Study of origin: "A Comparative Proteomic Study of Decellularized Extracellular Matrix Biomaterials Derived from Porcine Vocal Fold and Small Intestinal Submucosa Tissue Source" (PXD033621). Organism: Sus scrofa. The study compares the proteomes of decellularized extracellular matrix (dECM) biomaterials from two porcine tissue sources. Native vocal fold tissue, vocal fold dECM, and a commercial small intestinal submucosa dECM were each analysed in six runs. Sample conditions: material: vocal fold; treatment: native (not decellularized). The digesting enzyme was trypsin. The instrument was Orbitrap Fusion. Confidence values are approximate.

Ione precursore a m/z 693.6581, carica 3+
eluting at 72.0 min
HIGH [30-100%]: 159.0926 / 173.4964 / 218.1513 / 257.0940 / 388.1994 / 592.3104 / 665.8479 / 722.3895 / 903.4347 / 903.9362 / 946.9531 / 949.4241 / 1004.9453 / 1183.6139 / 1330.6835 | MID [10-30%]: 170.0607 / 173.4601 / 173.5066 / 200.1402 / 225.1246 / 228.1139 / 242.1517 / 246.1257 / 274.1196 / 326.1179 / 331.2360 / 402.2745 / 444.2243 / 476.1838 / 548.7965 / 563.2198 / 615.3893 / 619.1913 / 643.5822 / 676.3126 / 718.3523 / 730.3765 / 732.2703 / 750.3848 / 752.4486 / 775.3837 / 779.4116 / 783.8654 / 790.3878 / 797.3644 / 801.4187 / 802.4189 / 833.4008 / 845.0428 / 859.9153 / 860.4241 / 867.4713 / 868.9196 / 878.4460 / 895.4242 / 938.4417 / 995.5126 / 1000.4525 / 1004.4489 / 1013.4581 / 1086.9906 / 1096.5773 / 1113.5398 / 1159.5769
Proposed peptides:
#1 WSSC(cm)NIFSTQDHAAAAIAK (confident)
Elemental formula: C90H135N25O30S | Error: -0.1 ppm | Share of listed intensity explained: 51% | Bond coverage: 14 of 18 | Precursor neutral mass: 2077.952 Da
Peak annotations:
159.0926 imm. W
200.1402 y2-H2O
218.1513 y2
246.1257 a2
274.1196 b2
331.2360 y3
402.2745 y4
476.1838 SC(cm)NI internal
548.7965 y11++
592.3104 y12++
615.3893 y7
619.1913 b5-NH3
665.8479 y13++
722.3895 y14++
732.2703 b6-NH3
752.4486 y8
779.4116 y15++
859.9153 y16++
860.4241 y16++ 13C
867.4713 y9
903.4347 y17++
903.9362 y17++ 13C
938.4417 y18-NH3++
946.9531 y18++
1096.5773 y11
1183.6139 y12
1330.6835 y13